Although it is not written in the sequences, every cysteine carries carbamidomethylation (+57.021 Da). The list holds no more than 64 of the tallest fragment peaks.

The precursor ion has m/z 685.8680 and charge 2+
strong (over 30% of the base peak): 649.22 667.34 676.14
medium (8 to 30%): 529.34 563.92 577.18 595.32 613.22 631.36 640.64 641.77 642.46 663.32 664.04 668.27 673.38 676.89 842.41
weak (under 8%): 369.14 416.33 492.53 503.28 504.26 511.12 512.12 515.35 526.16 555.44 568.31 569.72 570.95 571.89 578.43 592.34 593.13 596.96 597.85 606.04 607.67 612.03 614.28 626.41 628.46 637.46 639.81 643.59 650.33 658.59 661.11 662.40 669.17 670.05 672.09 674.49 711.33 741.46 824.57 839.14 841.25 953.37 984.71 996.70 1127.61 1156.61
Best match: ITNSLTVLCSEK[Label:13C(6)]
Estimated confidence: almost certain
PTMs: a heavy SILAC label on K12
Formula: C51[13C]6H101N15O21S
Mass error: -0.3 ppm
Explained intensity: 20%
Cleavages seen: 5 of 11
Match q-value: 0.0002
Observed mass: 1369.721 Da
Labelled peaks:
369.14 → y3
416.33 → b4
529.34 → b5 or y4
613.22 → b6-NH3
614.28 → b6-NH3 13C
642.46 → y5
643.59 → y5 13C
676.89 → parent-H2O²⁺
741.46 → y6
842.41 → y7 or b8
984.71 → b9-H2O
1156.61 → y10

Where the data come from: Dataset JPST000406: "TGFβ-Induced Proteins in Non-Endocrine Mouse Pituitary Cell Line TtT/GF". The sample was obtained from Mus musculus. Recorded for this sample: strain: TtT/GF; material: cultured cells; silac mix: vehicle (light) and SB431542 TGFβ receptor I inhibitor (heavy); fraction: fraction 11. The enzyme used for digestion was trypsin. MS/MS acquired on LTQ Orbitrap. Fragment m/z values are accurate only to about 0.5.